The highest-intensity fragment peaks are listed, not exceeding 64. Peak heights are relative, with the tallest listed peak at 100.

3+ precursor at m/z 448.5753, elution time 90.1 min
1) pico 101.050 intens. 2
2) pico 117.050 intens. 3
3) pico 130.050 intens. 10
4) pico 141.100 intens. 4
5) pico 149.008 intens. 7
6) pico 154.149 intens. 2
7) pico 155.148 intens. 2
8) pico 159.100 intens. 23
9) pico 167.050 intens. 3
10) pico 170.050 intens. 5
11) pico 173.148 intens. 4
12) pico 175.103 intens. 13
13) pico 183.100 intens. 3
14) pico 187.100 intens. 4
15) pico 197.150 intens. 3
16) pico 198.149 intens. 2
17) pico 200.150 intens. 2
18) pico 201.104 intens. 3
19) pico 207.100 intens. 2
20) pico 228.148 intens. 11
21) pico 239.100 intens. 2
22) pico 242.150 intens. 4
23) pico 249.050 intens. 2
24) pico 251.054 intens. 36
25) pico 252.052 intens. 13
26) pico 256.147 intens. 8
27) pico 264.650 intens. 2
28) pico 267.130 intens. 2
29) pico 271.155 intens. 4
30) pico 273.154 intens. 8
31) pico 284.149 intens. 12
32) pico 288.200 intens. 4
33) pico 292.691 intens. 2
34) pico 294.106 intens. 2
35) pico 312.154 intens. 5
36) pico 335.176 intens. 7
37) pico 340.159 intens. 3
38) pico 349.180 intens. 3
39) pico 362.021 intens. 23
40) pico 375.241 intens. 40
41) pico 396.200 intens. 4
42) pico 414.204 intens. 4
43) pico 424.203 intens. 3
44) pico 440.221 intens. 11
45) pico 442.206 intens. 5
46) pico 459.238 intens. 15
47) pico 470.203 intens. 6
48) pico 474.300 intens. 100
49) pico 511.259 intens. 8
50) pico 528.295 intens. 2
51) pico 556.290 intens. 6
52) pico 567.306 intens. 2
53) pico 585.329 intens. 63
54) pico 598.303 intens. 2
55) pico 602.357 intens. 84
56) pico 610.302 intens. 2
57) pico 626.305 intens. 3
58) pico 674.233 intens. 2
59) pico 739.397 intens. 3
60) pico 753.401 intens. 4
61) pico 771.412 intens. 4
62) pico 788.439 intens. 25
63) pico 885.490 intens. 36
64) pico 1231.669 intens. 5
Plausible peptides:
1. [+57.0215]-SKWPWQVSLR	70%
2. SK[+57.0215]WPWQVSLR	5%
Matched peaks (first sequence): b2 273.154 | y2 288.200 | y3 375.241 | b3-NH3 442.206 | b3 459.238 | y4 474.300 | b4 556.290 | y5-NH3 585.329 | y5 602.357 | y6-NH3 771.412 | y6 788.439 | y7 885.490

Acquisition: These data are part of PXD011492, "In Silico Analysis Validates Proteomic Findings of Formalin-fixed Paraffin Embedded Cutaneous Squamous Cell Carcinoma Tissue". Species of origin: Homo sapiens. The sample: material: skin tissue, formalin-fixed paraffin-embedded, laser-capture microdissected; clinical group: cutaneous squamous cell carcinoma tumor. Protein digestion was performed with trypsin. Acquisition instrument: LTQ Orbitrap.